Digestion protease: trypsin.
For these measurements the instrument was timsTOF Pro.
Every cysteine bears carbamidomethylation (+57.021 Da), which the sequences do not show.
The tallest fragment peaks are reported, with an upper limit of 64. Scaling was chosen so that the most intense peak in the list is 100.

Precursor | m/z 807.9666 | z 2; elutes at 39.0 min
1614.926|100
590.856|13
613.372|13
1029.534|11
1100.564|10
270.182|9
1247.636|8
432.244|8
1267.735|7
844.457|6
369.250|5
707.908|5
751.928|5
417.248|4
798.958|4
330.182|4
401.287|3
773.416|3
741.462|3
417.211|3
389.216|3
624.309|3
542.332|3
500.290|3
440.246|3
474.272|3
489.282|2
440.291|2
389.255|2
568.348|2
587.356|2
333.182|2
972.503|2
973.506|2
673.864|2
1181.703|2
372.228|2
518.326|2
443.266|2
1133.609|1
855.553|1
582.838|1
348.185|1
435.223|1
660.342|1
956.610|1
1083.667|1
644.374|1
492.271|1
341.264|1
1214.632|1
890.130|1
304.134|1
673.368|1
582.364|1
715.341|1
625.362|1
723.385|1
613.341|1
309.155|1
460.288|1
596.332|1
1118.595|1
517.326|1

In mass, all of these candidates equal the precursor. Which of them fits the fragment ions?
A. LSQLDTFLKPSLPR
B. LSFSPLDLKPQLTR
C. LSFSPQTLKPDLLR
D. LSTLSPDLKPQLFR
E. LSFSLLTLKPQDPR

C; LSFSPQTLKPDLLR.

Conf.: 99%
Peak identities: 330.182: b(3)-H2O; 348.185: b(3); 401.287: y(3); 417.211: b(4)-H2O; 435.223: b(4); 542.332: y(9) 2+; 568.348: internal PQTLK; 590.856: y(10) 2+; 596.332: y(5)-NH3; 613.372: y(5); 625.362: y(11)-H2O 2+; 660.342: b(6); 707.908: y(12) 2+; 741.462: y(6); 798.958: p-H2O 2+; 1083.667: y(9); 1214.632: b(11); 1267.735: y(11); 1614.926: p
Another precursor seems to contribute: GLVVFAGQANNLVDAK/2 at m/z 808.45, with 270.182: b(3); 369.250: b(4); 432.244: y(4); 587.356: b(6); 644.374: b(7); 773.416: y(7); 844.457: y(8); 1029.534: y(10); 1100.564: y(11); 1247.636: y(12)